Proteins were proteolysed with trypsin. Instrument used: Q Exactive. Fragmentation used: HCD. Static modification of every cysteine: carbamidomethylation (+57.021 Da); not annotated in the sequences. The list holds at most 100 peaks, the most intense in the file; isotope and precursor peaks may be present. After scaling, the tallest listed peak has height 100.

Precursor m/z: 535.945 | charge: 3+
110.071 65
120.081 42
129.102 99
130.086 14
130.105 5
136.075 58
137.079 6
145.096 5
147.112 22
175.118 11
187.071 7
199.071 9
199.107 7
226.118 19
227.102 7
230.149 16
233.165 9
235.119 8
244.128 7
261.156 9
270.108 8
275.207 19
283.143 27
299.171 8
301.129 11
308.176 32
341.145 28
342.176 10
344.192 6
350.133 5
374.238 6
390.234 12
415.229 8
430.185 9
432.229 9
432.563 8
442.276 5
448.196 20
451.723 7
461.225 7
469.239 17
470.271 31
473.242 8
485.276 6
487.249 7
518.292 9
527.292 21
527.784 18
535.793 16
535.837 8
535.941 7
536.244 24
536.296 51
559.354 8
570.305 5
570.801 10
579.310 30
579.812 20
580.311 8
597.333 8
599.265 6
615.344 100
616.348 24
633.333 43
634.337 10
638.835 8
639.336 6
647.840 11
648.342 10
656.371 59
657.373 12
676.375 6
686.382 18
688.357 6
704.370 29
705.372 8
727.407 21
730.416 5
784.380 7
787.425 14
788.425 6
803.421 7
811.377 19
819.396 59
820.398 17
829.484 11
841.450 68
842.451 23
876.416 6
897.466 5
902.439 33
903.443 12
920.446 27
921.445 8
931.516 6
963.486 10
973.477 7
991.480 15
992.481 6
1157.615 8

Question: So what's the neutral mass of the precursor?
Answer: Applying (m/z − 1.00728) × 3 yields 1604.813 Da.

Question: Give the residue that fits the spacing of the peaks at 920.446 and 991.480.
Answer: The separation is 71.034, consistent with alanine (A) at residue mass 71.037.

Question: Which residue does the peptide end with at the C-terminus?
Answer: K (lysine).

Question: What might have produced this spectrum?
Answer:
* ERALYADTAPQDKK (0.99)

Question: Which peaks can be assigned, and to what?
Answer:
| m/z | ion |
|---|---|
| 147.11 | y1 |
| 275.21 | y2 |
| 390.23 | y3 |
| 518.29 | y4 |
| 615.34 | y5 |
| 308.18 | y5^2 |
| 686.38 | y6 |
| 787.43 | y7 |
| 487.25 | y9^2 |
| 470.27 | b4 |
| 633.33 | b5 |
| 704.37 | b6 |
| 819.40 | b7 |
| 920.45 | b8 |
| 991.48 | b9 |
| 129.10 | y1-H2O |
| 130.09 | y1-NH3 |
| 597.33 | y5-H2O |
| 299.17 | y5-H2O^2 |
| 902.44 | b8-H2O |
| 451.72 | b8-H2O^2 |
| 442.28 | a4 |
| 676.38 | a6 |
| 963.49 | a9 |
| 535.94 | precursor^3 |
| 341.15 | internal PQD |
| 350.13 | internal YAD |
| 469.24 | internal PQDK |
| 136.08 | immonium Y |
| 130.11 | y1-H2O+i |
| 137.08 | immonium Y+i |
| 616.35 | y5+i |
| 634.34 | b5+i |
| 705.37 | b6+i |
| 788.43 | y7+i |
| 820.40 | b7+i |
| 903.44 | b8-H2O+i |
| 921.45 | b8+i |
| 992.48 | b9+i |